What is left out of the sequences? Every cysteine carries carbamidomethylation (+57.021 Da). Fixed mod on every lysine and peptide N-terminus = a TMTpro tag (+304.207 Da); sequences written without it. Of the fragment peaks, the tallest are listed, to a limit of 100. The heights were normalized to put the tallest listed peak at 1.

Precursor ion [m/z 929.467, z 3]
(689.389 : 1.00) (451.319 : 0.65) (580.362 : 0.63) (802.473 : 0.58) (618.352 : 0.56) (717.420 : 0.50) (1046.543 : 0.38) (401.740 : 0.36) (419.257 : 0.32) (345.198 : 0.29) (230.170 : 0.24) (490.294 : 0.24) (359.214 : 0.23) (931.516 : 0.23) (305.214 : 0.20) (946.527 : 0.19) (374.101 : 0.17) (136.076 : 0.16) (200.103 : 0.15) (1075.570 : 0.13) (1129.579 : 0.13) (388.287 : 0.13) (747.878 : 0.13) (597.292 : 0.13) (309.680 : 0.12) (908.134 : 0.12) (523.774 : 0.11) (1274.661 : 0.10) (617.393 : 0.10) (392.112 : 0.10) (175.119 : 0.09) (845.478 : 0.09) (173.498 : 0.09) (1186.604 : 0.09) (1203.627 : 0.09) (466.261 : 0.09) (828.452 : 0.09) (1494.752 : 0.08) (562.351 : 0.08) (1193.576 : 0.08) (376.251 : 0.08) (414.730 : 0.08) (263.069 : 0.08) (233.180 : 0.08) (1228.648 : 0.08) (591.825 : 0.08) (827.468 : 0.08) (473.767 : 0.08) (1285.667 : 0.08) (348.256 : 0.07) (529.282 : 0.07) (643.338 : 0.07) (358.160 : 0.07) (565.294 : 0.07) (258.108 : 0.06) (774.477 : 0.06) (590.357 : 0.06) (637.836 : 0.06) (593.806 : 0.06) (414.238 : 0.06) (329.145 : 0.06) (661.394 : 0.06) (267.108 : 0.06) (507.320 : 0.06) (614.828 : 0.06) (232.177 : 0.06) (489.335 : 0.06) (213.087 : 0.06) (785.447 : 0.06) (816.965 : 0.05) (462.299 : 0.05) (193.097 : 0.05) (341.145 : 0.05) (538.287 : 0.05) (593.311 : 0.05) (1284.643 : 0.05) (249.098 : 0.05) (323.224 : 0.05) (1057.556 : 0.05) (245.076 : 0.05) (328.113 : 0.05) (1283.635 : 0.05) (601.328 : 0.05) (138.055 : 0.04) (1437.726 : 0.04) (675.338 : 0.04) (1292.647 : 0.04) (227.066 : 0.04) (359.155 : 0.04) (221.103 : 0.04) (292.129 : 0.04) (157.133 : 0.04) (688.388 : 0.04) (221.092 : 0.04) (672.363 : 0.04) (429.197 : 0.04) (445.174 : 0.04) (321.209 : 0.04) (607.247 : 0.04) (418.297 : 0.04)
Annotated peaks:
- y1+ +K, 451.319
- y2+ +E, 580.362
- y3+ +H, 717.420
- y3++, 359.214
- y4+ +Q, 845.478
- y5+ +T, 946.527
- y5++, 473.767
- y6+ +E, 1075.570
- y6++, 538.287
- y7+ +Q, 1203.627
- y8+ +A, 1274.661
- y8++, 637.836
- y9+ +Y, 1437.726
- y10+ +G, 1494.752
- y10++, 747.878
- b1+ +N, 419.257
- b2+ +A, 490.294
- b3+ +Q, 618.352
- b4+ +A, 689.389
- b5+ +I, 802.473
- b6+ +E, 931.516
- b7+ +D, 1046.543
- b8+ +M(+15.99), 1193.576
- b9+ +V, 1292.647
- y2-H2O+, 562.351
- y4-H2O+, 827.468
- y4-NH3+, 828.452
- y4-H2O++, 414.238
- y4-NH3++, 414.730
- y6-H2O+, 1057.556
- y6-H2O++, 529.282
- y7-NH3+, 1186.604
- y7-H2O++, 593.311
- y7-NH3++, 593.806
- b3-NH3+, 601.328
- b4-NH3+, 672.363
- b5-NH3+, 785.447
- b8-CH4SO+, 1129.579
- b9-CH4SO+, 1228.648
- b10-CH4SO+, 1285.667
- a2+, 462.299
- a3+, 590.357
- a4+, 661.394
- a5+, 774.477
- precursor-CH4SO+++, 908.134
- internal GY-CO, 193.097
- internal AQ, 200.103
- internal GY, 221.092
- internal ED-H2O, 227.066
- internal ED, 245.076
- internal HE-H2O, 249.098
- internal QE, 258.108
- internal DM(+15.99), 263.069
- internal HE, 267.108
- internal GYA, 292.129
- internal AQE, 329.145
- internal QET-H2O, 341.145
- internal IED, 358.160
- internal QET, 359.155
- internal EDM(+15.99)-H2O, 374.101
- internal EDM(+15.99), 392.112
- internal AIED, 429.197
- imm. Y, 136.076
- tag ion, 305.214
Rank 1: NAQAIEDM(+15.99)VGYAQETQHEK
Confidence in the match: almost certain
Modified residues: oxidation on M8
Chemical formula: C106[13C]14H190N28[15N]4O41S
Share of listed intensity explained: 76%
Bond coverage: 18 of 18
Precursor neutral mass: 2785.379 Da
Residues the ladder does not order: none

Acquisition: Species of origin: Rattus norvegicus. The peptides come from proteins digested with trypsin. Acquisition details: instrument Orbitrap Fusion, fragmentation HCD.